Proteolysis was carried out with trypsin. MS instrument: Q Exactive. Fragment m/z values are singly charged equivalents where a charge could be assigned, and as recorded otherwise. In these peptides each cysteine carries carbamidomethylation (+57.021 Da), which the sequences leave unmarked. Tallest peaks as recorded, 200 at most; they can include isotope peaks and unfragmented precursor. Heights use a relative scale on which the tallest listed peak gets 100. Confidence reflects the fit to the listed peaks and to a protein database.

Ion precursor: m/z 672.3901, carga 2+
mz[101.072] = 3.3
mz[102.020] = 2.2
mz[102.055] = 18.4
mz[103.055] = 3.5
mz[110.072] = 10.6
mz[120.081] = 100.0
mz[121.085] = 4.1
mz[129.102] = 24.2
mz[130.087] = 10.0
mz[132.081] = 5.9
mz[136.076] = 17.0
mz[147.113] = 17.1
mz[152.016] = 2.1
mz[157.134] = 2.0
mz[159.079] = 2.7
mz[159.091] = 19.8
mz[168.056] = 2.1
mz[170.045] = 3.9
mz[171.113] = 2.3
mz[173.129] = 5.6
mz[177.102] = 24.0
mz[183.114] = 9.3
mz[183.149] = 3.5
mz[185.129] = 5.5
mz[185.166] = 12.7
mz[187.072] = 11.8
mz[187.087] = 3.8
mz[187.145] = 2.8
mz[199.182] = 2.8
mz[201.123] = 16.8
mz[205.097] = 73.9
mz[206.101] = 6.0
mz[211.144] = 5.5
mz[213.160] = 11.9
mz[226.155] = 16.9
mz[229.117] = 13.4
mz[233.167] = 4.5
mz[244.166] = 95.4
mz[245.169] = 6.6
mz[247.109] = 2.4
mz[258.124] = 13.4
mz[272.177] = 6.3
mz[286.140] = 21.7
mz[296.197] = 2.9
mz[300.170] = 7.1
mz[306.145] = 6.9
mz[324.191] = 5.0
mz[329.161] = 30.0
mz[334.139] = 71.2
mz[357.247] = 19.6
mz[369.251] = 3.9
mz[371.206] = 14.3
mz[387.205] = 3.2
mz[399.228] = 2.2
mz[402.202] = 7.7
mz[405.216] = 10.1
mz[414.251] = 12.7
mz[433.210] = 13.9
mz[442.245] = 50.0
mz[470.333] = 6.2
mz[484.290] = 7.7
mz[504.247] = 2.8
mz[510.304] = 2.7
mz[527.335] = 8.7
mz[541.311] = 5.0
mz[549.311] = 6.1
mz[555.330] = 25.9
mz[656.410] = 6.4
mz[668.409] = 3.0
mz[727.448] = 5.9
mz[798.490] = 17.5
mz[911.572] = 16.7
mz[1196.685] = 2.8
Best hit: FGEVLAAWIIPK, 99%
PTMs: none
Mass error: +0.5 ppm
Explained intensity: 83%
Precursor neutral mass: 1342.766 Da
Interpreted peaks:
m/z 102.055: Imm-E
m/z 120.081: Imm-F
m/z 121.085: Imm-F isotope
m/z 129.102: y1-H2O
m/z 130.087: y1-NH3
m/z 147.113: y1
m/z 157.134: LA-CO internal
m/z 159.091: Imm-W
m/z 177.102: a2
m/z 183.149: IP-CO internal
m/z 185.129: LA internal
m/z 185.166: VL-CO internal
m/z 187.072: GE internal
m/z 187.087: b2-H2O
m/z 201.123: EV-CO internal
m/z 205.097: b2
m/z 206.101: b2 isotope
m/z 211.144: IP internal
m/z 213.160: VL internal
m/z 226.155: y2-H2O
m/z 229.117: EV internal
m/z 244.166: y2
m/z 245.169: y2 isotope
m/z 258.124: AW internal
m/z 272.177: WI-CO internal
m/z 286.140: GEV internal
m/z 300.170: WI internal
m/z 306.145: a3
m/z 329.161: AAW internal
m/z 334.139: b3
m/z 357.247: y3
m/z 371.206: AWI internal
m/z 405.216: a4
m/z 433.210: b4
m/z 442.245: LAAW internal
m/z 470.333: y4
m/z 484.290: AWII internal
m/z 510.304: WIIP internal
m/z 656.410: y5
m/z 727.448: y6
m/z 798.490: y7
m/z 911.572: y8
m/z 1196.685: y11